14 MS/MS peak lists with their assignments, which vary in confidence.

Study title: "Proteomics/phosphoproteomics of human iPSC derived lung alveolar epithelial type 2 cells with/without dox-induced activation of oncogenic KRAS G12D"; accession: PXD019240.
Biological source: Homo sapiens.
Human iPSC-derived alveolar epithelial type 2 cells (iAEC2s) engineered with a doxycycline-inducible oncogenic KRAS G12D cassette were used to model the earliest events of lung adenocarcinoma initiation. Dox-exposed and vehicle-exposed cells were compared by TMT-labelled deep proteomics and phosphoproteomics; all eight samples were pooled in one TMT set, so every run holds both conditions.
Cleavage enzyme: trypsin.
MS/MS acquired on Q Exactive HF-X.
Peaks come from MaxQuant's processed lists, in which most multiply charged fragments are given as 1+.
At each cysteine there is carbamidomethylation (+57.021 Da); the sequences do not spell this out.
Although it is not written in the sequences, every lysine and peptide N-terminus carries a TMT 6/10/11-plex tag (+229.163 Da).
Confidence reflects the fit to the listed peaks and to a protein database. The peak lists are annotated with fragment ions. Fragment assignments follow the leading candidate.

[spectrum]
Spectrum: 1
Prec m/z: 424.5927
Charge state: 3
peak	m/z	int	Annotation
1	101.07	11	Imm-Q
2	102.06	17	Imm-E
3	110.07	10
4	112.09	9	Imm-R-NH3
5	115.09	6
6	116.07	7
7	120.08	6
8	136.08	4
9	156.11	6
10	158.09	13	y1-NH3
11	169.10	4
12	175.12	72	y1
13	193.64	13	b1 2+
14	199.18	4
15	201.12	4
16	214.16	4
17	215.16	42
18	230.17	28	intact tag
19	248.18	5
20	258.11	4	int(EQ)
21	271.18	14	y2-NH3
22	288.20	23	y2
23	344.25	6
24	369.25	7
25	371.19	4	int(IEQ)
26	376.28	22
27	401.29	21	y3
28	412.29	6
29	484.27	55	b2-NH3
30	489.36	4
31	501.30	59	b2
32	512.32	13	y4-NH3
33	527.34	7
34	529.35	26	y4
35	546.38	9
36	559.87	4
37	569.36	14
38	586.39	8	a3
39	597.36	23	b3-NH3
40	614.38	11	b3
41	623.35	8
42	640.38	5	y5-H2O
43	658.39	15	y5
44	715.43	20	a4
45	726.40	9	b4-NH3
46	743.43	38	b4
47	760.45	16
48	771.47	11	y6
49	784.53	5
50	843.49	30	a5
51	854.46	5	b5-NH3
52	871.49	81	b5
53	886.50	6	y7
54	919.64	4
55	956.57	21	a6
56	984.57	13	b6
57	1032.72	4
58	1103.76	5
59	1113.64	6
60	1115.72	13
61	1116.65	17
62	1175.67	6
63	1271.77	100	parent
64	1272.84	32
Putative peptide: RDIEQIIR (0.99)
Modified residues: only the fixed ones | Theoretical neutral mass: 1270.7560 Da | Source protein: NF-kappa-B-repressing factor (NKRF, O15226) | Location: 604-611 | Species: Homo sapiens | Order taken from the database: none

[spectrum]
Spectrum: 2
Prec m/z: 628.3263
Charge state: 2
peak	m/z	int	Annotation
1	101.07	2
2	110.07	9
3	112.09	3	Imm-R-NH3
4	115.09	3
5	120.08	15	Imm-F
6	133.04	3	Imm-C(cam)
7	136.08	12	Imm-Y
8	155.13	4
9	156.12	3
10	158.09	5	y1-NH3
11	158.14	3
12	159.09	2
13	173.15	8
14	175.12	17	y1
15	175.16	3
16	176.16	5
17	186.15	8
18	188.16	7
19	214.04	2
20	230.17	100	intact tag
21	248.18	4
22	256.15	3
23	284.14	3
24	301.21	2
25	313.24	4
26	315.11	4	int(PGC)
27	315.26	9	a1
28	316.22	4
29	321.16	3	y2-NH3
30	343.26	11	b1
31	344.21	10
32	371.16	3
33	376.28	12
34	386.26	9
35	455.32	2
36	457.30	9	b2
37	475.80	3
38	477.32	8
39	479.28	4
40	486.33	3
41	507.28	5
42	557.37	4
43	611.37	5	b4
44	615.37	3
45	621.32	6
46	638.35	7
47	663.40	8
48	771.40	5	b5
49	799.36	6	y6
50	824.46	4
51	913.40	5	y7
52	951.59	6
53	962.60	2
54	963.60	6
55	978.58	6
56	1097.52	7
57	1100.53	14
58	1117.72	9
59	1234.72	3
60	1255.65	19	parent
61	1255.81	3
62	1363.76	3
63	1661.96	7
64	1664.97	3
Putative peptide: LNPGCFYR (0.98)
Modified residues: only the fixed ones | Theoretical neutral mass: 1254.6382 Da | Source protein: Fibronectin type-III domain-containing protein 3A (FNDC3A, Q9Y2H6) | Location: 628-635 | Species: Homo sapiens | Order taken from the database: P3-G4, F6-Y7

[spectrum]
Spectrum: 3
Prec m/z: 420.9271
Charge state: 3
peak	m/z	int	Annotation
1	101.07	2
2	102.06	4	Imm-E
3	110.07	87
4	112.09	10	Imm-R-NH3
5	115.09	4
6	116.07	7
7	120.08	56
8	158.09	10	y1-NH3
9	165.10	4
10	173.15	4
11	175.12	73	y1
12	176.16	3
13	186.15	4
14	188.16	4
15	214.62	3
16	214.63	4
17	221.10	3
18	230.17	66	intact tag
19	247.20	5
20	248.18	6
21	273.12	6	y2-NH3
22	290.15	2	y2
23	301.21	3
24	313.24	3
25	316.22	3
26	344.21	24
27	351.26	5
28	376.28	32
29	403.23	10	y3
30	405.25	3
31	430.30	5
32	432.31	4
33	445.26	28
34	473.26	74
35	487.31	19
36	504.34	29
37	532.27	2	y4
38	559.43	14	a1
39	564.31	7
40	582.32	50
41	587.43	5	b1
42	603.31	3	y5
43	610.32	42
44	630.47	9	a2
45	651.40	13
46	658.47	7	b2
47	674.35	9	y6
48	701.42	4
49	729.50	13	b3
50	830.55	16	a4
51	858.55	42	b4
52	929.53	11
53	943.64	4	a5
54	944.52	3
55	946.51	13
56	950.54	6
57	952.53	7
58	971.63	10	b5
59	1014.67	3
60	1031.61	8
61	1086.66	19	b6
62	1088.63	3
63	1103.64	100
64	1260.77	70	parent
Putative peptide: KAAELDR (0.99)
Modified residues: only the fixed ones | Theoretical neutral mass: 1259.7603 Da | Source protein: Secretory carrier-associated membrane protein 1 (SCAMP1, O15126) | Location: 97-103 | Species: Homo sapiens | Order taken from the database: none

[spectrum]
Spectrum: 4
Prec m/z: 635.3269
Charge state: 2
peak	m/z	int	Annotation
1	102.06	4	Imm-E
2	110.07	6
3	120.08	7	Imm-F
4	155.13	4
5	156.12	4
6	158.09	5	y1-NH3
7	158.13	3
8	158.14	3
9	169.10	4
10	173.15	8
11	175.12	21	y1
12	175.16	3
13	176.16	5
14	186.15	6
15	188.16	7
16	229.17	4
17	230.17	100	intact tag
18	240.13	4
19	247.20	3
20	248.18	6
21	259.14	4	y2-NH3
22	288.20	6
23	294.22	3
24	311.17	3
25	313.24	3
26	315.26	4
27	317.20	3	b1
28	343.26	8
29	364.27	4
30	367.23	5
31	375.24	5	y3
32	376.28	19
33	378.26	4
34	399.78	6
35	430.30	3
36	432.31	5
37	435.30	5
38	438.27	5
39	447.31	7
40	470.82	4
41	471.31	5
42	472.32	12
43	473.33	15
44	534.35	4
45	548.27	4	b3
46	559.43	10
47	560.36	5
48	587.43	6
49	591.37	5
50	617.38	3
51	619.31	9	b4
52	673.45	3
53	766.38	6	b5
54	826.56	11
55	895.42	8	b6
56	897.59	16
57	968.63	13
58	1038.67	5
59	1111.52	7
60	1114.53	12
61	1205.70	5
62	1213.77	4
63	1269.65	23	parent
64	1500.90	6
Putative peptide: SCAAFEVTR (0.90)
Modified residues: only the fixed ones | Theoretical neutral mass: 1268.6386 Da | Source protein: Molybdenum cofactor sulfurase (MOCOS, Q96EN8) | Location: 594-602 | Species: Homo sapiens | Order taken from the database: C2-A3, V7-T8

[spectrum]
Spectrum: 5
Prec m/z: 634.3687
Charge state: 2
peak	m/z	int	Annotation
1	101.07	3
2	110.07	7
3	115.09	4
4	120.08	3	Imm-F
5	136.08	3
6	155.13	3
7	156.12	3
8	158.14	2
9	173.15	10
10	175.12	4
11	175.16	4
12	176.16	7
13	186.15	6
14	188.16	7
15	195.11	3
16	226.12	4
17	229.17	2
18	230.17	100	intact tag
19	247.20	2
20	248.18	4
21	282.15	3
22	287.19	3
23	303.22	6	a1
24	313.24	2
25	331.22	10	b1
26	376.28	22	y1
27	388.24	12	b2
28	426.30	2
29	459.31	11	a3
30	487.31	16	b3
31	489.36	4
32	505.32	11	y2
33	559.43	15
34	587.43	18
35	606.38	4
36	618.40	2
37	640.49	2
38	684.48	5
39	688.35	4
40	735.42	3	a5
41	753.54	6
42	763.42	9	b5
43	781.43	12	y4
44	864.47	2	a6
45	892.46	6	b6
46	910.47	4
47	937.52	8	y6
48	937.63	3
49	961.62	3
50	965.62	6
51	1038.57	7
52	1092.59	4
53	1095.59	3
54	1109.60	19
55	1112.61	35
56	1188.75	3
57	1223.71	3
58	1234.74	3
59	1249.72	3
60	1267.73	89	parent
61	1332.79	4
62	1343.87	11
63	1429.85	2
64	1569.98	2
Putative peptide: TGVFEEK (0.95)
Modified residues: only the fixed ones | Theoretical neutral mass: 1266.7225 Da | Source protein: Calmegin (CLGN, O14967) | Location: 202-208 | Species: Homo sapiens | Order taken from the database: F4-E5

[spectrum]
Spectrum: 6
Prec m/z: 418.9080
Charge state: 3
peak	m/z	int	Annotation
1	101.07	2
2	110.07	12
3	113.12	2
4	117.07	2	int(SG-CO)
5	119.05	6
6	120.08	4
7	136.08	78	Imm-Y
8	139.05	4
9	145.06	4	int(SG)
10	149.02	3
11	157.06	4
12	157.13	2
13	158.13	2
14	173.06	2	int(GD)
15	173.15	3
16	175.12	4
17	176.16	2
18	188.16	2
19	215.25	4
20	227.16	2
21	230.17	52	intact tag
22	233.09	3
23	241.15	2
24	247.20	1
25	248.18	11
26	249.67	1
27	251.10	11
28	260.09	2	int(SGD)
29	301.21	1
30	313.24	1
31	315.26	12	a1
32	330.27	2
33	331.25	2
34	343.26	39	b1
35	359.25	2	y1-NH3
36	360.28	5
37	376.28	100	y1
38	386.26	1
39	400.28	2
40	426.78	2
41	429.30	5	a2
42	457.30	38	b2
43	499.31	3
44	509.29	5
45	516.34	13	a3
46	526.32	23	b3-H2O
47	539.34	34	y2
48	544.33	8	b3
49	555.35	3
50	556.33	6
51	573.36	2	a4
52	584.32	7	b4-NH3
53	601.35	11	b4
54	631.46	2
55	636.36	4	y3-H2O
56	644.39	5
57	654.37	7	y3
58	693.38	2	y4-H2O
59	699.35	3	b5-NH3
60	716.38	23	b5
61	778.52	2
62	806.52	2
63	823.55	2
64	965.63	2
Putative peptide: LNSGDYK (0.99)
Modified residues: only the fixed ones | Theoretical neutral mass: 1253.7021 Da | Source protein: Staphylococcal nuclease domain-containing protein 1 (SND1, Q7KZF4) | Location: 360-366 | Species: Homo sapiens | Order taken from the database: none

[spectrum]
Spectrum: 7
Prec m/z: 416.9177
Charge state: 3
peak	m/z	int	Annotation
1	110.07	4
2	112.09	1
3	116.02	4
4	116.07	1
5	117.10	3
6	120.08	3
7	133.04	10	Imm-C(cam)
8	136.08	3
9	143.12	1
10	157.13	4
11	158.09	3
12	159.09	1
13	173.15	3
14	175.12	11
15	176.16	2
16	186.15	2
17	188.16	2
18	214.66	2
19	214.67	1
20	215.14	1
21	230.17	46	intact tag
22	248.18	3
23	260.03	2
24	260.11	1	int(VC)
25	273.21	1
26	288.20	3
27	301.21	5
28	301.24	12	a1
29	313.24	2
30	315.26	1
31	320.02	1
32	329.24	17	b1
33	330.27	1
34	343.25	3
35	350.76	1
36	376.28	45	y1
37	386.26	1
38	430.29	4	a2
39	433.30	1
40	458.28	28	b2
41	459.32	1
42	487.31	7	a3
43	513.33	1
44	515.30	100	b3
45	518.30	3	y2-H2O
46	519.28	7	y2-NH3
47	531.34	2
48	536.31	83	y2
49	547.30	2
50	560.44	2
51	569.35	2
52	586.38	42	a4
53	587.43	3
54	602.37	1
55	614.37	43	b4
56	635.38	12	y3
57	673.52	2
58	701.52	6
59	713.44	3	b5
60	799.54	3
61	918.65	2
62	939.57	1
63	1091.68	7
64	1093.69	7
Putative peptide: VEGVVCK (0.99)
Modified residues: only the fixed ones | Theoretical neutral mass: 1247.7313 Da | Source protein: Retinol-binding protein 1 (RBP1, P09455) | Location: 122-128 | Species: Homo sapiens | Order taken from the database: none

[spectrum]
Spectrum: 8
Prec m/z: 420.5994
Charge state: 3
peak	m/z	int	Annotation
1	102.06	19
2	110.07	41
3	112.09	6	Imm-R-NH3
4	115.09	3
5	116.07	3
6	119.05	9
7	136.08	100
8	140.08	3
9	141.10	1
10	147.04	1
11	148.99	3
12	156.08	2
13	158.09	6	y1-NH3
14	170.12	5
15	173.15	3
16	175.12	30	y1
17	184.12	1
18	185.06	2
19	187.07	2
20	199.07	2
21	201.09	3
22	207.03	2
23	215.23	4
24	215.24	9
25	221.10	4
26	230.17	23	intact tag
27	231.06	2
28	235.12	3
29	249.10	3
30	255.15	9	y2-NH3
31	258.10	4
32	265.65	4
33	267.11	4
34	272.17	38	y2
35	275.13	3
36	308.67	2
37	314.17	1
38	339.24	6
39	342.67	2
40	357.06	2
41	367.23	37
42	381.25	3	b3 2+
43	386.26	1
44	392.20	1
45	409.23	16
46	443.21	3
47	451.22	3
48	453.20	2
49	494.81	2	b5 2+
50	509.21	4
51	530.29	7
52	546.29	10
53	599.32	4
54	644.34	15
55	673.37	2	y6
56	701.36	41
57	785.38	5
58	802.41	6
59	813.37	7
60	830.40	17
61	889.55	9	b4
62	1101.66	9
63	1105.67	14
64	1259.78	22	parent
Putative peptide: KSSQVPR (0.95)
Modified residues: only the fixed ones | Theoretical neutral mass: 1258.7763 Da | Source protein: PDZ and LIM domain protein 7 (PDLIM7, Q9NR12) | Location: 189-195 | Species: Homo sapiens | Order taken from the database: none

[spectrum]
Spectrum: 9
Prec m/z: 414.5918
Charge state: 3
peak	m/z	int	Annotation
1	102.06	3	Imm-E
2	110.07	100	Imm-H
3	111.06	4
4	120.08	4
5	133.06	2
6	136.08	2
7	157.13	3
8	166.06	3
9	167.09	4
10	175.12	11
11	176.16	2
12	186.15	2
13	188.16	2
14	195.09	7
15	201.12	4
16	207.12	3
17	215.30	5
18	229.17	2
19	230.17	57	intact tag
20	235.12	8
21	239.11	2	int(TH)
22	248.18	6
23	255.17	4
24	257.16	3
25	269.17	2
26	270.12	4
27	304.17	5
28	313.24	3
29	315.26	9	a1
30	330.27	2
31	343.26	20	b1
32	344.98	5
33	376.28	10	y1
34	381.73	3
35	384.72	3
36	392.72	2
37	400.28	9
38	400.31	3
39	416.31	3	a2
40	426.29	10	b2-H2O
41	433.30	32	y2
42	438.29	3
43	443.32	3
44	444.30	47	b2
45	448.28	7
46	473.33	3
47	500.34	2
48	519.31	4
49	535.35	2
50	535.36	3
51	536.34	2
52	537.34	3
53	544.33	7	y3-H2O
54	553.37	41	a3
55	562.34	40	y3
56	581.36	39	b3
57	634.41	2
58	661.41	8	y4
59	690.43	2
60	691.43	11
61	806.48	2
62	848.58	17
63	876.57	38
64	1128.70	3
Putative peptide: ITHVEGK (0.99)
Modified residues: only the fixed ones | Theoretical neutral mass: 1240.7545 Da | Source protein: PR domain zinc finger protein 2 (PRDM2, Q13029) | Location: 1584-1590 | Species: Homo sapiens | Order taken from the database: none

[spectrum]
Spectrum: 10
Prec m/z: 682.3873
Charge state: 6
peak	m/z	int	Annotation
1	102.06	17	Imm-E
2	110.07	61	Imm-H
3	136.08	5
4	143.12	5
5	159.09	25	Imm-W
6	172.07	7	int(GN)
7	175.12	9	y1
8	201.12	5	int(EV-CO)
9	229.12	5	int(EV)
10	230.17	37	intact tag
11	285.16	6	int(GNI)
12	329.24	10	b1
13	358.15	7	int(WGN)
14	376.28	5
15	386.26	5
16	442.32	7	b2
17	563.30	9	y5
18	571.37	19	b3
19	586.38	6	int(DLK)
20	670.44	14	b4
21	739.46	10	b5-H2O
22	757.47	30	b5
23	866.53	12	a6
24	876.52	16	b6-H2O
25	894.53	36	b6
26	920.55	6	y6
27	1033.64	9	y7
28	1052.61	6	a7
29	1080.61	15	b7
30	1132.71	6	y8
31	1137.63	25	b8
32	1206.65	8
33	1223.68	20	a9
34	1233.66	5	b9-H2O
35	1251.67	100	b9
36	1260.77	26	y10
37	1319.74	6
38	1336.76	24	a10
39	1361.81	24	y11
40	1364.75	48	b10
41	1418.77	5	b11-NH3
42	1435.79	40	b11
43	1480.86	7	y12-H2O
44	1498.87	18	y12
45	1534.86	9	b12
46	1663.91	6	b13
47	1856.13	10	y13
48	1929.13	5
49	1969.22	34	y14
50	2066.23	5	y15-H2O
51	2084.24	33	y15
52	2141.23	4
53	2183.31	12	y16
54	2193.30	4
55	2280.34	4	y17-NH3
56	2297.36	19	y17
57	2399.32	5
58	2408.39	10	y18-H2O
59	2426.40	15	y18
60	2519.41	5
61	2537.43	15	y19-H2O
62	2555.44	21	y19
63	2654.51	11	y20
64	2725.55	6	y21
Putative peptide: VIEVSHWGNIAVEENVDLKHTGAVLKGPFSR (0.99)
Modified residues: only the fixed ones | Theoretical neutral mass: 4088.2780 Da | Source protein: Dolichyl-diphosphooligosaccharide--protein glycosyltransferase subunit 1 (RPN1, P04843) | Location: 233-263 | Species: Homo sapiens | Order taken from the database: G22-A23, G27-S30

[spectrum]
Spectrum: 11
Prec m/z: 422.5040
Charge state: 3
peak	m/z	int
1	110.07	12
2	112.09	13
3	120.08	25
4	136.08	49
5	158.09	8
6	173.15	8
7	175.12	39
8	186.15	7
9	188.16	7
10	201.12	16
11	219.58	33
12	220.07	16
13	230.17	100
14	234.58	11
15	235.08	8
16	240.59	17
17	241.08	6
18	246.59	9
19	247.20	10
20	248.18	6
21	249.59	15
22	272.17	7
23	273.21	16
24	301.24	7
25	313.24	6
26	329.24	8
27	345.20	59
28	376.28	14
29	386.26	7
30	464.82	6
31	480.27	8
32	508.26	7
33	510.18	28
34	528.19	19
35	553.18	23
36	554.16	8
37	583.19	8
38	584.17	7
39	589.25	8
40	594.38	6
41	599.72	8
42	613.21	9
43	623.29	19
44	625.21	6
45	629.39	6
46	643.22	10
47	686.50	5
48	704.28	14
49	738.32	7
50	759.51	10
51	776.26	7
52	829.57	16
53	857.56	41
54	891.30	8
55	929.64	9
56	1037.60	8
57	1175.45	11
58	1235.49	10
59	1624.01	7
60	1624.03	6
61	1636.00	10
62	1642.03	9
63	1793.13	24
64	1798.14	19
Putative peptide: no reliable match

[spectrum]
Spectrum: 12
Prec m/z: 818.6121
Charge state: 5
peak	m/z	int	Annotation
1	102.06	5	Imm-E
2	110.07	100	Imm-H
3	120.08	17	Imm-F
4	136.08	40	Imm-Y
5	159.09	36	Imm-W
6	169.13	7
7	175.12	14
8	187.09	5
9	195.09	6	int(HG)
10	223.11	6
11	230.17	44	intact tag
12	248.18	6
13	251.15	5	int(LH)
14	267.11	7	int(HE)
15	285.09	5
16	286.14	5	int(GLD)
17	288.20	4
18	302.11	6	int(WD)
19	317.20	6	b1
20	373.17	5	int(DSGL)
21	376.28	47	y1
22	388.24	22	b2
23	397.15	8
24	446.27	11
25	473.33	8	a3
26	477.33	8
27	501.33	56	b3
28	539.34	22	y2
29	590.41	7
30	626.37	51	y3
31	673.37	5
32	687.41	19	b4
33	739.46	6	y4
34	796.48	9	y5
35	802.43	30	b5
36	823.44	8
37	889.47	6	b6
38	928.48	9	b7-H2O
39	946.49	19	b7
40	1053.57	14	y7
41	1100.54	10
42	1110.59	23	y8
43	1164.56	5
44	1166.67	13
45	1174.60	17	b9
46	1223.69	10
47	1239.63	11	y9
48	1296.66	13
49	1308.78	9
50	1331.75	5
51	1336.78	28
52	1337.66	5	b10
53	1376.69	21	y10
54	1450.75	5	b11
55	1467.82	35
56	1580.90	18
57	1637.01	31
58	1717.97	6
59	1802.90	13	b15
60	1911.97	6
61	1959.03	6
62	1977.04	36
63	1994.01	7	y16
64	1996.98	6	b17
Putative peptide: SALWDSGLDYLHGTGHGVGSFLNVHEGPCGISYK (0.99)
Modified residues: only the fixed ones | Theoretical neutral mass: 4088.0256 Da | Source protein: Xaa-Pro aminopeptidase 1 (XPNPEP1, Q9NQW7) | Location: 474-507 | Species: Homo sapiens | Order taken from the database: L8-D9, H12-G15, H16-G17, G19-V24, P28-C29

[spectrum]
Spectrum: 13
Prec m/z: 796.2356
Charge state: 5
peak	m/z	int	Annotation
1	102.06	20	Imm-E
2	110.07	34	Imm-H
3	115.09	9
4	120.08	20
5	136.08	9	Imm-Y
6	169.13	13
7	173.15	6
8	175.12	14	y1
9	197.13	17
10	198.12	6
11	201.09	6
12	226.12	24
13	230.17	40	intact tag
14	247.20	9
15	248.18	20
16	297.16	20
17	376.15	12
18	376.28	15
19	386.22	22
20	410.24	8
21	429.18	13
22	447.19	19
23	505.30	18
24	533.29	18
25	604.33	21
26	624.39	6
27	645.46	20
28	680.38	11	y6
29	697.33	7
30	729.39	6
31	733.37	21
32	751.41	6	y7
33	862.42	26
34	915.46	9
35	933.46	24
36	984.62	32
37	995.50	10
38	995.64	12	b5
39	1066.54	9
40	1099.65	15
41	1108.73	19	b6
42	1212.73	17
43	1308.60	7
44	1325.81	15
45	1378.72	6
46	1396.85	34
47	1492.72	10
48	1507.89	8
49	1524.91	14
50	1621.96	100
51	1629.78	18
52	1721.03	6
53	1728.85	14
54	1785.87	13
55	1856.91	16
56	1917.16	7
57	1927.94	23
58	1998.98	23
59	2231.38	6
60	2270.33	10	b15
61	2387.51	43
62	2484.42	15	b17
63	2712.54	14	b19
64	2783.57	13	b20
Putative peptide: ALSKHLPSSDSMSLKVDVEALENSAGATYIR (0.90)
Modified residues: only the fixed ones | Theoretical neutral mass: 3976.1548 Da | Source protein: Signal recognition particle subunit SRP72 (SRP72, O76094) | Location: 501-531 | Species: Homo sapiens | Order taken from the database: A1-H5, P7-K15, V16-D17, V18-E19, L21-S24, G26-I30

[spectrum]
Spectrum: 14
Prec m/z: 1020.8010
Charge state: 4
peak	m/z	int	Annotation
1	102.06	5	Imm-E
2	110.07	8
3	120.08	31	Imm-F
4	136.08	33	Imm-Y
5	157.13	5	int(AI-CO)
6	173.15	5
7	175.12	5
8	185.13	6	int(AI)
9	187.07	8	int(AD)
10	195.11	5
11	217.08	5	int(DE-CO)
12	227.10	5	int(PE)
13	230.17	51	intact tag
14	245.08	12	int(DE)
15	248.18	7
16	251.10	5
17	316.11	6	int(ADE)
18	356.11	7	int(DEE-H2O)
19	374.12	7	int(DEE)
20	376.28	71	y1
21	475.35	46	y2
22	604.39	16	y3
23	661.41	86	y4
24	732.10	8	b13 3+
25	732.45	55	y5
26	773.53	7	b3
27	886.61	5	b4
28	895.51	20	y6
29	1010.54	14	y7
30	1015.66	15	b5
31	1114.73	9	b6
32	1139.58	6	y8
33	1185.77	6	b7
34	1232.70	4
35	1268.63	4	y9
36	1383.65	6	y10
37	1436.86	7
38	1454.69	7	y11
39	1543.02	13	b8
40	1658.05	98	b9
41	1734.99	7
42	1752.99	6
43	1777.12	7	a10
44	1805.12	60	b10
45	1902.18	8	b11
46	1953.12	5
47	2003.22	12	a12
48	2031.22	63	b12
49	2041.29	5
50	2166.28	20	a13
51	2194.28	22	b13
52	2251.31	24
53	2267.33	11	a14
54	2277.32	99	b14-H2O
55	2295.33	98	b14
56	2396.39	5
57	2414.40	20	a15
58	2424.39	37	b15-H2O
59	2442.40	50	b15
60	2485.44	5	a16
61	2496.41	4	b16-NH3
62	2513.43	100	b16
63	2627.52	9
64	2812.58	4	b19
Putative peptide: SKVLEVAKDFPEYTFAIADEEDYAGEVK (0.99)
Modified residues: only the fixed ones | Theoretical neutral mass: 4079.1802 Da | Source protein: Protein disulfide-isomerase A4 (PDIA4, P13667) | Location: 436-463 | Species: Homo sapiens | Order taken from the database: S1-V3